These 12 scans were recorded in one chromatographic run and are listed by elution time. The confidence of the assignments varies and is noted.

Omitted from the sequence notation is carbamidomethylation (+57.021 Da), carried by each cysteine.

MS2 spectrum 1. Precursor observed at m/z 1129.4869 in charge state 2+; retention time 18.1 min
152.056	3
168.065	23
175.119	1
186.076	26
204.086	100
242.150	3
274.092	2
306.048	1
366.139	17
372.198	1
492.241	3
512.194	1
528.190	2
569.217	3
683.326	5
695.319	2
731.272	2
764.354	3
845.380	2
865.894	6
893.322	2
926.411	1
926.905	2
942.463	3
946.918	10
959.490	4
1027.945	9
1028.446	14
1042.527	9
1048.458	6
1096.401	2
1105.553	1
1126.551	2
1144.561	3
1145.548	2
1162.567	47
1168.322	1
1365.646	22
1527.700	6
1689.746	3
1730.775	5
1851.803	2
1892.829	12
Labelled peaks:
m/z 175.12: y1
m/z 242.15: b2
m/z 168.07: ox HexNAc-2H2O
m/z 186.08: ox HexNAc-H2O
m/z 204.09: ox HexNAc
m/z 366.14: ox HexHexNAc
m/z 528.19: ox Hex2HexNAc
m/z 683.33: Y2^2
m/z 764.35: Y3^2
m/z 845.38: Y4^2
m/z 926.41: Y5^2
m/z 959.49: Y0
m/z 1162.57: Y1
m/z 1365.65: Y2
m/z 1527.70: Y3
m/z 1689.75: Y4
m/z 1851.80: Y5
m/z 926.91: Y5^2 M+1
Sequence: LQLSNDNR plus an N-glycan near 1298 Da; its composition is open (90%)
Precursor neutral mass: 2256.959 Da

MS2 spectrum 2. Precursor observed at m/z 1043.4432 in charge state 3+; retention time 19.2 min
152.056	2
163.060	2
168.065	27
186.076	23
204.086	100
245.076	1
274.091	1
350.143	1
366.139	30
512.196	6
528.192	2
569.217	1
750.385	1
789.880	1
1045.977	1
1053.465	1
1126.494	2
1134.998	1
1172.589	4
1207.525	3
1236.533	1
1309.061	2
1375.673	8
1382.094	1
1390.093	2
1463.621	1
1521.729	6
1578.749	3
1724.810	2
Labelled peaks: none
Sequence: no reliable match
Precursor neutral mass: 3127.308 Da

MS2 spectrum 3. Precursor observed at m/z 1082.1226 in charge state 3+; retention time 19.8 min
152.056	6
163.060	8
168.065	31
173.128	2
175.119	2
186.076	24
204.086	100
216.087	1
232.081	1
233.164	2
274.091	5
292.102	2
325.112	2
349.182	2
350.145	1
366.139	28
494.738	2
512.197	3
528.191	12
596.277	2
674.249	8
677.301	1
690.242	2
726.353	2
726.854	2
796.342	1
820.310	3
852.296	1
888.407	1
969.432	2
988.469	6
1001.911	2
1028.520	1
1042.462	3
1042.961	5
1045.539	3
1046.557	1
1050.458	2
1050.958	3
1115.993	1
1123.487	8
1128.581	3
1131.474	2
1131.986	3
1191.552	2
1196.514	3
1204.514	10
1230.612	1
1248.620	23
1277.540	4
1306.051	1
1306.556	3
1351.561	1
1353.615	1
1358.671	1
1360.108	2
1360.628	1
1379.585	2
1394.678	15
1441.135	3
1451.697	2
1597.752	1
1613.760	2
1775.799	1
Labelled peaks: none
Sequence: no confident match
Precursor neutral mass: 3243.346 Da

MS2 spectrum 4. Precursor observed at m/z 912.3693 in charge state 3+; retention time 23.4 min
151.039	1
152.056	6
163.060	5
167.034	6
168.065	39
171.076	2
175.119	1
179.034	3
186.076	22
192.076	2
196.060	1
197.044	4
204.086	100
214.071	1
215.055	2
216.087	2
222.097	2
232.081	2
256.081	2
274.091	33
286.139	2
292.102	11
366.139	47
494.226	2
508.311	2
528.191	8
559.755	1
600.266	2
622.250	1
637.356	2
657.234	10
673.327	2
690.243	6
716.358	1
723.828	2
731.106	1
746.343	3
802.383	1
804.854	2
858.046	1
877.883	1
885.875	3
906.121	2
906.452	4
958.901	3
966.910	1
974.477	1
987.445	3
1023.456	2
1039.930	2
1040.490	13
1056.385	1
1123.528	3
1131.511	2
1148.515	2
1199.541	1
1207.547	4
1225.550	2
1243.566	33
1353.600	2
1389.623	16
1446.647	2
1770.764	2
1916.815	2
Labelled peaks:
m/z 508.31: y4
m/z 637.36: y5
m/z 168.07: ox HexNAc-2H2O
m/z 186.08: ox HexNAc-H2O
m/z 204.09: ox HexNAc
m/z 274.09: ox NeuAc-H2O
m/z 292.10: ox NeuAc
m/z 366.14: ox HexHexNAc
m/z 528.19: ox Hex2HexNAc
m/z 657.23: ox HexHexNAcNeuAc
m/z 723.83: Y2^2
m/z 804.85: Y3^2
m/z 885.88: Y4^2
m/z 966.91: Y5^2
m/z 1040.49: Y0
m/z 1243.57: Y1
m/z 1389.62: Y1+Fuc
m/z 1446.65: Y2
m/z 1770.76: Y4
Sequence: N(HexNAc3Hex4Fuc1NeuAc1)SSDETFLK (90%)
Precursor neutral mass: 2734.086 Da; Stretches of unproven order: N1-D4, T6-K9

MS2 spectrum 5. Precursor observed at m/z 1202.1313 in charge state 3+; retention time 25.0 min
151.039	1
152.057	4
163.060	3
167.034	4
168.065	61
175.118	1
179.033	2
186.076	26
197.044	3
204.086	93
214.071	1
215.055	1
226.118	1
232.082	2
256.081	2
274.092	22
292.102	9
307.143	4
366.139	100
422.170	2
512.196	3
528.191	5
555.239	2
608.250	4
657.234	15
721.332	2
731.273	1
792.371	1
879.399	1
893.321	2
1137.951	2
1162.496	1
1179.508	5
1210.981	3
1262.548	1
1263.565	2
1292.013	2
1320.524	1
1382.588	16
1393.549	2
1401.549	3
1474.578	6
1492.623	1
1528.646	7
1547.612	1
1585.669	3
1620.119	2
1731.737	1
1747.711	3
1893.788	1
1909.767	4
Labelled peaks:
m/z 307.14: y2
m/z 422.17: y3
m/z 608.25: y4
m/z 721.33: y5
m/z 792.37: y6
m/z 879.40: y7
m/z 555.24: b6-NH3
m/z 168.07: ox HexNAc-2H2O
m/z 186.08: ox HexNAc-H2O
m/z 204.09: ox HexNAc
m/z 274.09: ox NeuAc-H2O
m/z 292.10: ox NeuAc
m/z 366.14: ox HexHexNAc
m/z 512.20: ox HexHexNAcFuc
m/z 528.19: ox Hex2HexNAc
m/z 657.23: ox HexHexNAcNeuAc
m/z 1179.51: Y0
m/z 1382.59: Y1
m/z 1528.65: Y1+Fuc
m/z 1585.67: Y2
m/z 1731.74: Y2+Fuc
m/z 1747.71: Y3
m/z 1909.77: Y4
Sequence: GN(HexNAc5Hex6Fuc1NeuAc1)ESALWDCK (90%)
Precursor neutral mass: 3603.372 Da; Stretches of unproven order: G1-E3, C9-K10

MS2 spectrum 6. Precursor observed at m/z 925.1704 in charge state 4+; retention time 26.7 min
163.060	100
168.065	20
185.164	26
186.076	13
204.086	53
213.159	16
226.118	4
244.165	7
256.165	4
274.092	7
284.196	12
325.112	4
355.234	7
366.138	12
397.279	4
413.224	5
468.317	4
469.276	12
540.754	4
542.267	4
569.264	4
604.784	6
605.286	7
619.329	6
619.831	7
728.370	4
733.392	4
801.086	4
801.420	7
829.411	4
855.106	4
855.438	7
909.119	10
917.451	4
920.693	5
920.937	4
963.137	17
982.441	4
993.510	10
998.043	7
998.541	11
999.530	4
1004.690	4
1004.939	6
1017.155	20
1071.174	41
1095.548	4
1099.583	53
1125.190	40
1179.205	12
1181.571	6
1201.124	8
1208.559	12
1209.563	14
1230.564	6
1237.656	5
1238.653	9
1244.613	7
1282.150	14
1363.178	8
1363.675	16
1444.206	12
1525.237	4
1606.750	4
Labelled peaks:
m/z 413.22: y3
m/z 542.27: y4
m/z 728.37: y6
m/z 829.41: y7
m/z 213.16: b2
m/z 284.20: b3
m/z 397.28: b4
m/z 468.32: b5
m/z 185.16: a2
m/z 168.07: ox HexNAc-2H2O
m/z 186.08: ox HexNAc-H2O
m/z 204.09: ox HexNAc
m/z 366.14: ox HexHexNAc
m/z 733.39: Y1^3
m/z 801.09: Y2^3
m/z 855.11: Y3^3
m/z 909.12: Y4^3
m/z 963.14: Y5^3
m/z 998.04: Y0^2
m/z 1099.58: Y1^2
m/z 1201.12: Y2^2
m/z 1282.15: Y3^2
m/z 1363.18: Y4^2
m/z 1444.21: Y5^2
m/z 256.17: int ALA
m/z 355.23: int VALA
m/z 801.42: Y2^3 M+1
m/z 855.44: Y3^3 M+1
m/z 998.54: Y0^2 M+1
m/z 1363.68: Y4^2 M+1
Sequence: LVALAVIDEKN(HexNAc2Hex8)TSVEHTR (90%)
Precursor neutral mass: 3696.652 Da; Stretches of unproven order: L1-V2, V6-N11, S13-V14, H16-R18

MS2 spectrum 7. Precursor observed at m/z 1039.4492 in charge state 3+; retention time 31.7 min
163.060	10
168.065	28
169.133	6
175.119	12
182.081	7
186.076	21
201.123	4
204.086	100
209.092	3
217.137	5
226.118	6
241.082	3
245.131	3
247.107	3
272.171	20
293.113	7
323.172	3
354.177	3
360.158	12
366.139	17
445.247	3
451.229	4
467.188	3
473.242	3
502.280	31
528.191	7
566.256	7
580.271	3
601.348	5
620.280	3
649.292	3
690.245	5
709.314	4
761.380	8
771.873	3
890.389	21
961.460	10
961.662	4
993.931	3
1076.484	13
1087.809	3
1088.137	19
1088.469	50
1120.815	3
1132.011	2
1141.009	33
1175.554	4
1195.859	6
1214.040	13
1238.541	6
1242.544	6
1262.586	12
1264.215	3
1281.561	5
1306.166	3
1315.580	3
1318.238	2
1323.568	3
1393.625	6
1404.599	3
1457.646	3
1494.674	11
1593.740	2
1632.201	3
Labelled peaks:
m/z 175.12: y1
m/z 502.28: y4
m/z 601.35: y5
m/z 761.38: y6
m/z 961.46: y8
m/z 1076.48: y9
m/z 1175.55: y10
m/z 1262.59: y11
m/z 1393.63: y12
m/z 1494.67: y13
m/z 1593.74: y14
m/z 209.09: b2-H2O
m/z 467.19: b5-H2O
m/z 566.26: b6-H2O
m/z 168.07: ox HexNAc-2H2O
m/z 186.08: ox HexNAc-H2O
m/z 204.09: ox HexNAc
m/z 366.14: ox HexHexNAc
m/z 528.19: ox Hex2HexNAc
m/z 1141.01: Y1^2
m/z 1214.04: Y1+Fuc^2
m/z 1242.54: Y2^2
m/z 1315.58: Y2+Fuc^2
m/z 1323.57: Y3^2
m/z 1404.60: Y4^2
m/z 201.12: int VT
Sequence: EPGSNVTMSVDAECVPMVR plus an N-glycan near 1038 Da; its composition is open (90%)
Precursor neutral mass: 3115.326 Da

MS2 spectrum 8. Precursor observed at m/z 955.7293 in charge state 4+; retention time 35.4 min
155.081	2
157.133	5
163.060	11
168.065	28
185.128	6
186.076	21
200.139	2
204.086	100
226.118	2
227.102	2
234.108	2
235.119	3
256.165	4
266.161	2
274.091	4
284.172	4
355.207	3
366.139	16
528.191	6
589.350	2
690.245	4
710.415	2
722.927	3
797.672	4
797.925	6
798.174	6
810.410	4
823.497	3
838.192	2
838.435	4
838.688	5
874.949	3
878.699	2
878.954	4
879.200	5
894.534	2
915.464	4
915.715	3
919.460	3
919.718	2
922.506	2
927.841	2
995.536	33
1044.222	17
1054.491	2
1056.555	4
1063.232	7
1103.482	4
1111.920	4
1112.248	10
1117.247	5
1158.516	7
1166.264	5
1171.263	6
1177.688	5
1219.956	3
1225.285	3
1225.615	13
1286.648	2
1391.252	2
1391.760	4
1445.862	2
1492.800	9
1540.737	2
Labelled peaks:
m/z 284.17: y2
m/z 355.21: y3
m/z 710.42: y6
m/z 823.50: y7
m/z 1177.69: y10
m/z 589.35: y10^2
m/z 722.93: y13^2
m/z 185.13: b2
m/z 256.17: b3
m/z 266.16: y2-H2O
m/z 157.13: a2
m/z 168.07: ox HexNAc-2H2O
m/z 186.08: ox HexNAc-H2O
m/z 204.09: ox HexNAc
m/z 366.14: ox HexHexNAc
m/z 528.19: ox Hex2HexNAc
m/z 797.67: Y2^4
m/z 838.19: Y3^4
m/z 878.70: Y4^4
m/z 927.84: Y0^3
m/z 995.54: Y1^3
m/z 1044.22: Y1+Fuc^3
m/z 1063.23: Y2^3
m/z 1111.92: Y2+Fuc^3
m/z 1117.25: Y3^3
m/z 1171.26: Y4^3
m/z 1225.29: Y5^3
m/z 1391.25: Y0^2
m/z 1492.80: Y1^2
m/z 155.08: int GP
m/z 227.10: int PE
m/z 797.93: Y2^4 M+1
m/z 798.17: Y2^4 M+2
m/z 838.44: Y3^4 M+1
m/z 838.69: Y3^4 M+2
m/z 878.95: Y4^4 M+1
m/z 879.20: Y4^4 M+2
m/z 1112.25: Y2+Fuc^3 M+1
m/z 1225.62: Y5^3 M+1
m/z 1391.76: Y0^2 M+1
Sequence: ALAYGEKNLTFEGPLPEKIELLAHK plus an N-glycan near 1038 Da; its composition is open (90%)
Precursor neutral mass: 3818.888 Da

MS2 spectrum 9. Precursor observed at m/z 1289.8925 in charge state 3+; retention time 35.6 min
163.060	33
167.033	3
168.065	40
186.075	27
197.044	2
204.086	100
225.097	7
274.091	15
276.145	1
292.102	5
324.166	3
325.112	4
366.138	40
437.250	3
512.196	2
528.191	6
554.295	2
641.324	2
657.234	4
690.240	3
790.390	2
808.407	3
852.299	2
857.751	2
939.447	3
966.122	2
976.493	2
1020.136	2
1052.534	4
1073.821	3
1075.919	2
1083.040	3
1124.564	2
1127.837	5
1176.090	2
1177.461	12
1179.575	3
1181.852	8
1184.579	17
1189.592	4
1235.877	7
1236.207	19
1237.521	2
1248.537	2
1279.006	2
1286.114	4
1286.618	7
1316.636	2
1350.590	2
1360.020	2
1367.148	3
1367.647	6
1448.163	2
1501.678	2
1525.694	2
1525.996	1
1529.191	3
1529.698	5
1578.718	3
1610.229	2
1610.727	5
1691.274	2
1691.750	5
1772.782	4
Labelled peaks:
m/z 976.49: y8
m/z 225.10: b2
m/z 324.17: b3
m/z 437.25: b4
m/z 808.41: b7
m/z 939.45: b8
m/z 1052.53: b9
m/z 1189.59: b10
m/z 790.39: b7-H2O
m/z 168.07: ox HexNAc-2H2O
m/z 186.08: ox HexNAc-H2O
m/z 204.09: ox HexNAc
m/z 366.14: ox HexHexNAc
m/z 528.19: ox Hex2HexNAc
m/z 857.75: Y2^3
m/z 1083.04: Y0^2
m/z 1184.58: Y1^2
m/z 1286.11: Y2^2
m/z 1367.15: Y3^2
m/z 1448.16: Y4^2
m/z 1529.19: Y5^2
m/z 1286.62: Y2^2 M+1
m/z 1367.65: Y3^2 M+1
m/z 1529.70: Y5^2 M+1
Sequence: HSVLWNAMIHPLCNMTLK plus an N-glycan near 1703 Da; its composition is open (90%)
Precursor neutral mass: 3866.656 Da

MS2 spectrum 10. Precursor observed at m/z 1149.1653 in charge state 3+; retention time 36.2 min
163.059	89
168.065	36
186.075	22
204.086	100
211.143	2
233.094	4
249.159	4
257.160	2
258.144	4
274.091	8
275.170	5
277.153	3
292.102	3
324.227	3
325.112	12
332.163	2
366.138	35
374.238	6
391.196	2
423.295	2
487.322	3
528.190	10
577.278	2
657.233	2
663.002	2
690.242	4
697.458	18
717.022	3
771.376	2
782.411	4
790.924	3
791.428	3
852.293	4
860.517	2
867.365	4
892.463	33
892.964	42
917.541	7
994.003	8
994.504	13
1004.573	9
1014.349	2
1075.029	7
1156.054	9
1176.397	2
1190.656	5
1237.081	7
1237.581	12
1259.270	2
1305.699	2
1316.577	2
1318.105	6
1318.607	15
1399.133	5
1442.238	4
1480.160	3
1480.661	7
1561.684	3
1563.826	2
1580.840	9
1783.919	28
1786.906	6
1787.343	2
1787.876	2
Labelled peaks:
m/z 275.17: y2
m/z 374.24: y3
m/z 487.32: y4
m/z 697.46: y6
m/z 860.52: y7
m/z 917.54: y8
m/z 1004.57: y9
m/z 1190.66: y10
m/z 277.15: b2
m/z 391.20: b3
m/z 577.28: b4
m/z 257.16: y2-H2O
m/z 258.14: y2-NH3
m/z 867.37: b7-NH3
m/z 249.16: a2
m/z 168.07: ox HexNAc-2H2O
m/z 186.08: ox HexNAc-H2O
m/z 204.09: ox HexNAc
m/z 366.14: ox HexHexNAc
m/z 528.19: ox Hex2HexNAc
m/z 663.00: Y2^3
m/z 717.02: Y3^3
m/z 790.92: Y0^2
m/z 892.46: Y1^2
m/z 994.00: Y2^2
m/z 1075.03: Y3^2
m/z 1156.05: Y4^2
m/z 1237.08: Y5^2
m/z 1580.84: Y0
m/z 1783.92: Y1
m/z 211.14: int PL
m/z 324.23: int PLL
m/z 423.30: int PLLV
m/z 791.43: Y0^2 M+1
m/z 892.96: Y1^2 M+1
m/z 994.50: Y2^2 M+1
m/z 1237.58: Y5^2 M+1
Sequence: IYNWSGYPLLVQK with an N-glycan of about 1865 Da, composition not settled (90%)
Precursor neutral mass: 3444.474 Da

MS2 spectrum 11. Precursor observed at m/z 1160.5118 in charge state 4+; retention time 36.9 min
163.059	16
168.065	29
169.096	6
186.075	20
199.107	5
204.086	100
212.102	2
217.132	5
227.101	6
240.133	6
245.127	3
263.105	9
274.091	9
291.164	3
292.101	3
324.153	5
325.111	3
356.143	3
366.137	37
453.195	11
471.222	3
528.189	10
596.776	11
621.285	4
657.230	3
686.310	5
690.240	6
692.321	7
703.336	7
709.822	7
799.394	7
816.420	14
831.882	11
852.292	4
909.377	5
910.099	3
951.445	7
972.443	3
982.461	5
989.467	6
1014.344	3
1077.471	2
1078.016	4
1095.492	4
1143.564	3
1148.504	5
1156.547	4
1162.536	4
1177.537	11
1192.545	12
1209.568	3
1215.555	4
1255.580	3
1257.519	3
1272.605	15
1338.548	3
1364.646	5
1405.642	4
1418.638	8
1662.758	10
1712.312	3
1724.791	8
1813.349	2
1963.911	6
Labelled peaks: none
Sequence: no peptide assigned
Precursor neutral mass: 4638.018 Da

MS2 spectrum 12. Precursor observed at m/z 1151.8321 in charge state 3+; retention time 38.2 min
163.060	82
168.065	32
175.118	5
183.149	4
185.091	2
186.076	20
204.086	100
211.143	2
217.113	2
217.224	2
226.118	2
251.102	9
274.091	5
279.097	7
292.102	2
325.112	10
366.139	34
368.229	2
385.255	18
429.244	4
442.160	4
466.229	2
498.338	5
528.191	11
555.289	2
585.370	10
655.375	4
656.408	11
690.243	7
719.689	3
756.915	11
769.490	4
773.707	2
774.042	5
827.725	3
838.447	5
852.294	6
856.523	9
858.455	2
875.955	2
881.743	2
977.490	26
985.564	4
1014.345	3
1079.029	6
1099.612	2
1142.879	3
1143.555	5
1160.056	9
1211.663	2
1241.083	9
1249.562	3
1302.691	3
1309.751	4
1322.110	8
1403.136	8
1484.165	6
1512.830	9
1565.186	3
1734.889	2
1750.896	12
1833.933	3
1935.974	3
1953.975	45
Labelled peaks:
m/z 175.12: y1
m/z 385.26: y3
m/z 498.34: y4
m/z 585.37: y5
m/z 656.41: y6
m/z 769.49: y7
m/z 856.52: y8
m/z 985.56: y9
m/z 1099.61: y10
m/z 1309.75: y12
m/z 655.38: y12^2
m/z 279.10: b2
m/z 442.16: b3
m/z 368.23: y3-NH3
m/z 251.10: a2
m/z 168.07: ox HexNAc-2H2O
m/z 186.08: ox HexNAc-H2O
m/z 204.09: ox HexNAc
m/z 366.14: ox HexHexNAc
m/z 528.19: ox Hex2HexNAc
m/z 719.69: Y2^3
m/z 773.71: Y3^3
m/z 827.73: Y4^3
m/z 875.96: Y0^2
m/z 881.74: Y5^3
m/z 977.49: Y1^2
m/z 1079.03: Y2^2
m/z 1160.06: Y3^2
m/z 1241.08: Y4^2
m/z 1322.11: Y5^2
m/z 1750.90: Y0
m/z 1953.98: Y1
m/z 183.15: int PI-CO
m/z 211.14: int PI
m/z 774.04: Y3^3 M+1
Sequence: DYYPINESLASLPLR with an N-glycan of about 1703 Da, composition not settled (90%)
Precursor neutral mass: 3452.474 Da

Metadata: The peptides come from proteins digested with trypsin. The fragmentation method was HCD.